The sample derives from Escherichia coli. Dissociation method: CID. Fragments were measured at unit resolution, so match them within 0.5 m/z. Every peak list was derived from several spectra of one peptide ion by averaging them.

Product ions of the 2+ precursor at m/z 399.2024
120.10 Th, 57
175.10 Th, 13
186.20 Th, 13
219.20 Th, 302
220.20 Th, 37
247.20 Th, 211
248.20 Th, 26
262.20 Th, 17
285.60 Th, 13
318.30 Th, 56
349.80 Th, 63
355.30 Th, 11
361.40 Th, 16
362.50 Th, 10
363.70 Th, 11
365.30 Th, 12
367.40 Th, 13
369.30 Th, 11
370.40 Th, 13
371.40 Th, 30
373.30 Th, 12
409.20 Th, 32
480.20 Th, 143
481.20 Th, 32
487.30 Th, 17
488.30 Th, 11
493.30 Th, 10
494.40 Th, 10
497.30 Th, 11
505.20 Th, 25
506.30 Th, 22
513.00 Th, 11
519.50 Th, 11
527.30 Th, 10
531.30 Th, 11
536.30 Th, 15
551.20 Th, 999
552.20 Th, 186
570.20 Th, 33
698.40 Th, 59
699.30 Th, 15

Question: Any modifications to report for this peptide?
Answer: Yes. Reportable: oxidation on M5.

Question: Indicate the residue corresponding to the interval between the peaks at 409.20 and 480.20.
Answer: A difference of 71.00 is observed; it matches alanine (A), residue mass 71.04.

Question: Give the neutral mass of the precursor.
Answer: 796.390 Da, i.e. (m/z − 1.00728) × 2.

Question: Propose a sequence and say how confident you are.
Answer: VFAAM[Oxidation]SR
ID confidence: 99%
Lower-ranked matches: none found

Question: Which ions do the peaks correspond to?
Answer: 120.10 = immonium F | 219.20 = a_2 | 247.20 = b_2 | 318.30 = b_3 | 349.80 = y_6++ | 409.20 = y_3 | 480.20 = y_4 | 481.20 = y_4 iso1 | 551.20 = y_5 | 552.20 = y_5 iso1 | 698.40 = y_6 | 699.30 = y_6 iso1

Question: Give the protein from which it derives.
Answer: Bifunctional aspartokinase/homoserine dehydrogenase 1 (thrA, P00561), residues 335 to 341.

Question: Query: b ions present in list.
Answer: b2 and b3.

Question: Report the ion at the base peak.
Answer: For m/z 551.20, the assignment is y_5: the last 5 residues (AAMSR), charge 1+.